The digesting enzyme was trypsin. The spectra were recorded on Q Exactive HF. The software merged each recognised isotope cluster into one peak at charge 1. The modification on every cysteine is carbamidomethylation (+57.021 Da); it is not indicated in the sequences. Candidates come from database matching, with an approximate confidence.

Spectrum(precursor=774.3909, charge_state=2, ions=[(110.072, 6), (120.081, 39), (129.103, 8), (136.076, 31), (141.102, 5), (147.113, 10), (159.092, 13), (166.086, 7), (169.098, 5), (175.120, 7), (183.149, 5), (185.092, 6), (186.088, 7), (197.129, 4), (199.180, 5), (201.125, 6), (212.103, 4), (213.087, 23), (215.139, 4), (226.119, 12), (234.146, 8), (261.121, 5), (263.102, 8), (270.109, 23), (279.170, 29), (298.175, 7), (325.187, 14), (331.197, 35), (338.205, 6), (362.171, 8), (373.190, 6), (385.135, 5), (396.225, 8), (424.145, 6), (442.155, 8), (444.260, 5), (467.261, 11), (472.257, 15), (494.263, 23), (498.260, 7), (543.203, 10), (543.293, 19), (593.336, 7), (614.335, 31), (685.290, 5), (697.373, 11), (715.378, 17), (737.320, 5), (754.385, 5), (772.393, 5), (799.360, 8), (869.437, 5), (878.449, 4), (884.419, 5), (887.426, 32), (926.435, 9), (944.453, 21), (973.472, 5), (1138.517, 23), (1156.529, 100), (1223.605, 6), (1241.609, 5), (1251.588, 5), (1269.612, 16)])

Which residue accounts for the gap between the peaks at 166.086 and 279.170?
The difference is 113.084, which corresponds to leucine or isoleucine (L/I), residue mass 113.084.

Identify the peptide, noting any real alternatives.
#1 FPQVAATGDGPDIIF, 95%

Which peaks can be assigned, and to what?
166.086 [y1], 279.170 [y2], 373.190 [b3], 472.257 [b4], 543.293 [b5], 614.335 [b6], 715.378 [b7], 772.393 [b8], 887.426 [b9], 944.453 [b10], 1156.529 [b12], 1269.612 [b13], 697.373 [b7-H2O], 754.385 [b8-H2O], 926.435 [b10-H2O], 1138.517 [b12-H2O], 1251.588 [b13-H2O], 444.260 [a4], 1241.609 [a13], 185.092 [int(PD-CO)], 213.087 [int(PD)], 226.119 [int(PQ)], 270.109 [int(DGP)], 325.187 [int(PQV)], 385.135 [int(DGPD)], 396.225 [int(PQVA)], 467.261 [int(PQVAA)], 120.081 [imm(F)]

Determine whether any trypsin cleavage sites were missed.
No missed sites.

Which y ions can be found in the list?
y1 and y2.

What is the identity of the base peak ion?
m/z 1156.529 is labelled b12, which refers to the first 12 residues (FPQVAATGDGPD), charge 1+.

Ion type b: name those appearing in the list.
b3, b4, b5, b6, b7, b8, b9, b10, b12 and b13.